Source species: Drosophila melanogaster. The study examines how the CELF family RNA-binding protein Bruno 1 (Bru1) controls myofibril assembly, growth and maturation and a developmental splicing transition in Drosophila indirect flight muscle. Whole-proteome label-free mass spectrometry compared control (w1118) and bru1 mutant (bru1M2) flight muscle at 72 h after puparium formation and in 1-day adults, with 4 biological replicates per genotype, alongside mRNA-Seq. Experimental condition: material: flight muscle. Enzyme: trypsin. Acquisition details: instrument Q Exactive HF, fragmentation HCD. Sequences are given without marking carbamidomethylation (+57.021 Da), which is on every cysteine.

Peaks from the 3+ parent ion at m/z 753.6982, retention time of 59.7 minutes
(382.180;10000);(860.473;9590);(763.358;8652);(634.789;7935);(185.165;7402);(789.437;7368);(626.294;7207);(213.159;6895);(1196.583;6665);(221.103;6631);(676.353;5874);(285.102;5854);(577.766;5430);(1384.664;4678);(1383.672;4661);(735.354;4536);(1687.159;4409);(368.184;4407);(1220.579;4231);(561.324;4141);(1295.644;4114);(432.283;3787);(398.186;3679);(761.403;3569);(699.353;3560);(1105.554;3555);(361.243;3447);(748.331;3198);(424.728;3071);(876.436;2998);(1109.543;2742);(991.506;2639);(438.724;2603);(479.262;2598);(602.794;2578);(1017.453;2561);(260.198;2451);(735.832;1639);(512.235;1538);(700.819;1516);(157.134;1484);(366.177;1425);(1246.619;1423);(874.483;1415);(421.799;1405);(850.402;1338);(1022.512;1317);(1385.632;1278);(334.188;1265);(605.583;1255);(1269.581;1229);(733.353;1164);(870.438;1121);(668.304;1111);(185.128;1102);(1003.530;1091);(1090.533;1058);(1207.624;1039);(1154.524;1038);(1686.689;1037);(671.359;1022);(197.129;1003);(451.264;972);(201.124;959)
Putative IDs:
  M(ox)HLIDHIYDNMAIDEATIK, probability 0.99
PTMs: oxidation on M1; Elemental formula: C98H155N25O32S2; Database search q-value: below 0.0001; Precursor neutral mass: 2258.073 Da; Residues whose order the peaks leave open: M1-H2, I4-D5, I18-K19
Annotation:
(382.180;10000) (b(6)^2);(860.473;9590) (y(8));(763.358;8652) (b(6));(634.789;7935) (b(10)^2);(185.165;7402) (?);(789.437;7368) (y(7));(626.294;7207) (b(5));(213.159;6895) (?);(1196.583;6665) (?);(221.103;6631) (b(2)-CH4SO);(676.353;5874) (y(6));(285.102;5854) (b(2));(577.766;5430) (b(9)^2);(1384.664;4678) (?);(1383.672;4661) (?);(735.354;4536) (?);(1687.159;4409) (?);(368.184;4407) (?);(1220.579;4231) (y(11));(561.324;4141) (y(5));(1295.644;4114) (?);(432.283;3787) (y(4));(398.186;3679) (b(3));(761.403;3569) (?);(699.353;3560) (b(6)-CH4SO);(1105.554;3555) (y(10));(361.243;3447) (y(3));(748.331;3198) (?);(424.728;3071) (?);(876.436;2998) (b(7));(1109.543;2742) (?);(991.506;2639) (y(9));(438.724;2603) (b(7)^2);(479.262;2598) (internal HLID);(602.794;2578) (?);(1017.453;2561) (?);(260.198;2451) (y(2));(735.832;1639) (b(12)^2);(512.235;1538) (?);(700.819;1516) (?);(157.134;1484) (internal AI-CO);(366.177;1425) (internal IDH);(1246.619;1423) (?);(874.483;1415) (?);(421.799;1405) (?);(850.402;1338) (?);(1022.512;1317) (?);(1385.632;1278) (?);(334.188;1265) (b(3)-CH4SO);(605.583;1255) (?);(1269.581;1229) (?);(733.353;1164) (?);(870.438;1121) (?);(668.304;1111) (?);(185.128;1102) (internal AI);(1003.530;1091) (?);(1090.533;1058) (b(9)-CH4SO);(1207.624;1039) (?);(1154.524;1038) (b(9));(1686.689;1037) (?);(671.359;1022) (?);(197.129;1003) (?);(451.264;972) (?);(201.124;959) (?)